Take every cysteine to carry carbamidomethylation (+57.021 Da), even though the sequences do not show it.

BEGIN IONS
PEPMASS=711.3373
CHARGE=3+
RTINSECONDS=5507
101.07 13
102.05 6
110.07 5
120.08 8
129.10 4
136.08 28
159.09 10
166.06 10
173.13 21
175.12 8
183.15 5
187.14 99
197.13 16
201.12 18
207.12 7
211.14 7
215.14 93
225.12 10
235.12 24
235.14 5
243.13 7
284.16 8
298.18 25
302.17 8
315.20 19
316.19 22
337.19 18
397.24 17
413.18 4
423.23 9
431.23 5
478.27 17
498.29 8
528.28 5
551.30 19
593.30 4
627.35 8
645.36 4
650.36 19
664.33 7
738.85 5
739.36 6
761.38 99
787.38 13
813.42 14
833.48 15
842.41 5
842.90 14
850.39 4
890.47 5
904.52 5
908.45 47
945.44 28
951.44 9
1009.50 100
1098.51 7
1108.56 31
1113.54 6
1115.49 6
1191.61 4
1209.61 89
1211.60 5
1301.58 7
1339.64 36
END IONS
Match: ELGMQPHPEGGWYVQTFR
Conf.: near certain, 99%
Molecular formula: C97H138N26O27S | Calculated mass: 2130.9945 Da | Matched intensity: 30% | Order not shown by the fragments: E1-L2, G3-Q5, P8-E9, G10-W12, V14-Q15, T16-F17
Peak assignments: Q immonium at 101.07 | a1 at 102.05 | H immonium at 110.07 | F immonium at 120.08 | Y immonium at 136.08 | W immonium at 159.09 | y1 at 175.12 | a2 at 215.14 | b2-H2O at 225.12 | b2 at 243.13 | b4-H2O at 413.18 | y3 at 423.23 | y5 at 650.36 | y12^2+ at 738.85 | y13^2+ at 787.38 | y6 at 813.42 | y14-H2O^2+ at 842.41 | y14-NH3^2+ at 842.90 | y16^2+ at 945.44 | y9 at 1113.54 | b11-H2O at 1115.49 | b12-H2O at 1301.58 | y11 at 1339.64

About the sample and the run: Digestion enzyme: trypsin. Data were collected with HCD fragmentation on Orbitrap Exploris 480.